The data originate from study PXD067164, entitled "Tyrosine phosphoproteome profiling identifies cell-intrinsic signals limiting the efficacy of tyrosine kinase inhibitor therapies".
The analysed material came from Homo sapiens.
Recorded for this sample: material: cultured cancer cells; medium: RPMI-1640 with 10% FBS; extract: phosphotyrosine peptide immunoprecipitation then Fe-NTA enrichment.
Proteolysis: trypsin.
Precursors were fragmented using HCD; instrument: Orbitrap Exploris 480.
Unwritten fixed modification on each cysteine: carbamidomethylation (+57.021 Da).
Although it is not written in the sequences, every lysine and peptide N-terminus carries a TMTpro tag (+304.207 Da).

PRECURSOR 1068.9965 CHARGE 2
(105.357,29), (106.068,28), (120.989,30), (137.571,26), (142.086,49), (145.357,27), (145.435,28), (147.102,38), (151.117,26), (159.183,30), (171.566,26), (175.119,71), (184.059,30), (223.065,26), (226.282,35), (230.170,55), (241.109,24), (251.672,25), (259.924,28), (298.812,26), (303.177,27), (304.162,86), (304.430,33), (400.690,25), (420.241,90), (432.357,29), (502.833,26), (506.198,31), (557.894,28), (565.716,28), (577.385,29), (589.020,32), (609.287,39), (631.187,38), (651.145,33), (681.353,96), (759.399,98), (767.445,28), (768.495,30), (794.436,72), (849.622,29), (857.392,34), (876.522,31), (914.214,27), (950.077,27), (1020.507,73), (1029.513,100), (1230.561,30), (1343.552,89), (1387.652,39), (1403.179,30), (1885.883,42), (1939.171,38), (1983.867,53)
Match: DFNLPEY(ph)DLNVEER
Probability correct: 0.90
Alternatives: -
Modifications: phosphorylation on Y7
Calculated monoisotopic mass: 2135.9737 Da
Precursor mass error: +2.2 ppm
Cleavages seen: 6 of 13
Protein: Erbin (ERBIN, Q96RT1)
Taxon: Homo sapiens
Neutral mass: 2135.978 Da
Assignments:
y1	175.119
y2	304.162
y6	759.399
y10	1343.552
b1	420.241
b3	681.353
b4	794.436
y7-NH3	857.392